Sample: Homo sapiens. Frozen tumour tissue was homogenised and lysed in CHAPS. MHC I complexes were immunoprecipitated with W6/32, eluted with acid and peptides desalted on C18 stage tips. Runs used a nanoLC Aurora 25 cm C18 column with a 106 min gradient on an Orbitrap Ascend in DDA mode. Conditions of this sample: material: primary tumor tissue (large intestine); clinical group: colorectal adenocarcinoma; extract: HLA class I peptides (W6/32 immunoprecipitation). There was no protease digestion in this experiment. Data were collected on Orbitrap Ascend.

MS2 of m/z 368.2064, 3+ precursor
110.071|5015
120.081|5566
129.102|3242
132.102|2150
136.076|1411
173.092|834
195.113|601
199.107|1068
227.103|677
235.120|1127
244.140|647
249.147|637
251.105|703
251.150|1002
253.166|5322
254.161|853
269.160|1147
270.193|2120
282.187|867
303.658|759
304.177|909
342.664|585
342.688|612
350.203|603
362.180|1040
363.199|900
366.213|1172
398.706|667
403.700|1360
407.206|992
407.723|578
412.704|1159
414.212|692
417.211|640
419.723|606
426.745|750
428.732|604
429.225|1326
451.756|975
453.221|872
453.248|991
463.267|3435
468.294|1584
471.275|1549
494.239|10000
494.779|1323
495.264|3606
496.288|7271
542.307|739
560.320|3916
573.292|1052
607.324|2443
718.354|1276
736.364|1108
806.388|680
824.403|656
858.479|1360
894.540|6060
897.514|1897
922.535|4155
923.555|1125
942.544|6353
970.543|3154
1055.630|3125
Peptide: IRPEISRTM (almost certain)
Chemical formula: C46H83N15O14S; Error: +0.8 ppm; Explained intensity: 30%; Cleavages seen: 7 of 8; Species: Homo sapiens; Neutral mass: 1101.597 Da; Order not fixed by the main ion series: T8-M9
Ions assigned:
* 494.239 = y4
* 496.288 = b4
* 253.166 = b2-NH3
* 495.264 = y8^2
* 607.324 = y5
* 270.193 = b2
* 468.294 = a4
* 718.354 = y6-H2O
* 736.364 = y6
* 407.206 = y3
* 251.105 = y2
* 417.211 = y7^2